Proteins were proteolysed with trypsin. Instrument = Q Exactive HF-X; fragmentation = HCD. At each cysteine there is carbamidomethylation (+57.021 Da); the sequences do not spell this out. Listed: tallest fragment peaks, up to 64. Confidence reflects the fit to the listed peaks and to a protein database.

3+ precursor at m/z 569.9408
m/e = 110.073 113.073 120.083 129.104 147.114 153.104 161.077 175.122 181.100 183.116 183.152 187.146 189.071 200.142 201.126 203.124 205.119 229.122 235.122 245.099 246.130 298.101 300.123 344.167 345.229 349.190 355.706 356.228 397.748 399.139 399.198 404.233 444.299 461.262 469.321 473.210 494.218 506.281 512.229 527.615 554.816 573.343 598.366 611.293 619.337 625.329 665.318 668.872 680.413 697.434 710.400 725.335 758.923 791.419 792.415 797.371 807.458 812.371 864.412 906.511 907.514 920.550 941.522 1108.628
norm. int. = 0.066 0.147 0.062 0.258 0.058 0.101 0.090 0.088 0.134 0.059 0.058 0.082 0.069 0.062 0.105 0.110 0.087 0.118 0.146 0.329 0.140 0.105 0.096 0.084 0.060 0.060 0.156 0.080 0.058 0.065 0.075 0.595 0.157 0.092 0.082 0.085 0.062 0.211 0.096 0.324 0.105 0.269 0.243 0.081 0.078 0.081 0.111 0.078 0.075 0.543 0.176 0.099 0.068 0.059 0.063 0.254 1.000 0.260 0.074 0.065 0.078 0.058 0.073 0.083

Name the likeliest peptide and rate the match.
CHTILGDVSNFDMAK
Confidence in the match: almost certain, 99%

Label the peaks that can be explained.
m/z 147.114: y1
m/z 349.190: y3
m/z 611.293: y5
m/z 725.335: y6
m/z 812.371: y7
m/z 298.101: b2
m/z 512.229: b4
m/z 797.371: b7
m/z 129.104: y1-18
m/z 200.142: y2-18
m/z 201.126: y2-17
m/z 494.218: b4-18
m/z 110.073: imm H
m/z 120.083: imm F
Likely also present: KNLIEVPM[Oxidation]VESTIPHEVIGR (4+), giving y1 175.122, y3 345.229, y4 444.299, b4 469.321, y5 573.343, b5 598.366, b6 697.434, y6 710.400, y7 807.458, b8 941.522, y10 1108.628